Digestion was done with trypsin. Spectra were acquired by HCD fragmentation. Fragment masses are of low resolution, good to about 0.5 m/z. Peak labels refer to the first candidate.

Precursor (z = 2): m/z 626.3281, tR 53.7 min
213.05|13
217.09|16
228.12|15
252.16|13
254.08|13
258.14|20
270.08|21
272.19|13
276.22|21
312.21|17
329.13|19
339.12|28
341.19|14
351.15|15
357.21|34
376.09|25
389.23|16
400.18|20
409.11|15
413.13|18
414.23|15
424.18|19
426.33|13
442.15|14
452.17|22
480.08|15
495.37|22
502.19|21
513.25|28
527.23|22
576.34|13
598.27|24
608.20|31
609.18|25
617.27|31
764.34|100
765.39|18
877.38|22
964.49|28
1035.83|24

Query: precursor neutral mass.
Multiplying (m/z − 1.00728) by 2 gives a neutral mass of 1250.642 Da.

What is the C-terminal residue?
Lysine, K.

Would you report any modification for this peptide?
No reportable modification.

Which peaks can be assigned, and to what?
764.34 y6, 357.21 b4-H2O, 964.49 y8, 877.38 y7, 502.19 y4, 276.22 y2, 270.08 b3-H2O, 258.14 y2-H2O, 765.39 y6 isotope, 389.23 y3, 217.09 b2

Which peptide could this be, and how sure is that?
ESASIFDLIEK
Assignment confidence: confident

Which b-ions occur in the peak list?
b2.

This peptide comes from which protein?
Isochorismate synthase MenF (menF, P23973), residues 365 to 375.